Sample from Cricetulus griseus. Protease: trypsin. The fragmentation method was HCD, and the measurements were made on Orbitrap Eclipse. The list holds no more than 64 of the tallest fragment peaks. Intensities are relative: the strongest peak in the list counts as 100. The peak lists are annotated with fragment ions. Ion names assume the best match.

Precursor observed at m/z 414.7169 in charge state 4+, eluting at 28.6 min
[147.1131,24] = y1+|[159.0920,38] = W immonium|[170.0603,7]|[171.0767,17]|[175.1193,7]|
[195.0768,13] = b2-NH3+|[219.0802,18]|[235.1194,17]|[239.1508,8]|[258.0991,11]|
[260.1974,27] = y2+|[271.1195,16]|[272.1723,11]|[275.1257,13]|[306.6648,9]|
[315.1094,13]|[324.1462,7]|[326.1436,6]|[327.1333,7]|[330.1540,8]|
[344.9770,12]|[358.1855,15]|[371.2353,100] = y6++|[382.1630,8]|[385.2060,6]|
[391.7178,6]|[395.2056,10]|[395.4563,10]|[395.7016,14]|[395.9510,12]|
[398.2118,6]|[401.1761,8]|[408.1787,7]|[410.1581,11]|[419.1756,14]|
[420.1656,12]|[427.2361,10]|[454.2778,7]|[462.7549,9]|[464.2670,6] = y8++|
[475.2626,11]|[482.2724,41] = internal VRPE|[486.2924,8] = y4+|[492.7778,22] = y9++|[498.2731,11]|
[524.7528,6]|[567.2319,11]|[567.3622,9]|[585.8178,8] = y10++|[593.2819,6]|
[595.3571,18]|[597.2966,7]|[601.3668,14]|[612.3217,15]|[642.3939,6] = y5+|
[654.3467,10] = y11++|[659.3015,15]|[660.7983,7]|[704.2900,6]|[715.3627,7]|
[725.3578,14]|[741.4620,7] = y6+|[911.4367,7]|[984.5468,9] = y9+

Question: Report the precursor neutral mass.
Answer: 1654.838 Da, where the mass equals 4 times (m/z − 1.00728).

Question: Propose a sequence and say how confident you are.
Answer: NPHHWGADVRPELK
P(correct): 99%

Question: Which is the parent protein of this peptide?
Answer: Acyl-CoA desaturase 2 (LOC100750890, G3HZ97), residues 37 to 50 (shared; other genes: 1).

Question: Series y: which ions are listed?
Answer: y1, y2, y4, y5, y6, y8, y9, y10 and y11.

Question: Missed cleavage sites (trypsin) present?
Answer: No site was missed.

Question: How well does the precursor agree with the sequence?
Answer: Theory gives m/z 414.7155; the error is then +3.4 ppm.